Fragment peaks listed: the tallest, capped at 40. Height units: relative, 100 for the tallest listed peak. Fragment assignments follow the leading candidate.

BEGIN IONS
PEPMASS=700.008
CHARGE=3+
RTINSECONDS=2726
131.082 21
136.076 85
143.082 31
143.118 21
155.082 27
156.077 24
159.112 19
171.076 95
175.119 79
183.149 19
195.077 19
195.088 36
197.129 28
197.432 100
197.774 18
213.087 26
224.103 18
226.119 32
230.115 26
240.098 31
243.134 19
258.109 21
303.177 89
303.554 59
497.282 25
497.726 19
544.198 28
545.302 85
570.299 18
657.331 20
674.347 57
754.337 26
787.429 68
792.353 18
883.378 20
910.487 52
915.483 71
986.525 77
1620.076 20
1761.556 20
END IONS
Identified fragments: y1 +R 175.119; y2 +Q 303.177; y4 +LE 545.302; y5 +E 674.347; y6 +L 787.429; y7 +Q 915.483; y8 +A 986.525; b4 544.198; b6 +PI 754.337; b7 +E 883.378
Proposed peptide: M(ox)VHC(cam)PIETQAQLELEQR [very strong, 98%]
Modified residues: oxidation on M1 and carbamidomethylation on C4; Monoisotopic mass: 2096.9983 Da; Intensity explained: 38%; Cleavages seen: 10 of 16; Stretches of unproven order: M1-C4, P5-I6, T8-Q9, L14-E15

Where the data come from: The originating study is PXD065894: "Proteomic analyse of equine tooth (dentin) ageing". The sample analysed here came from Equus caballus. Conditions of this sample: material: dentin. Proteins were cut into peptides with trypsin. Note that the instrument was Q Exactive HF.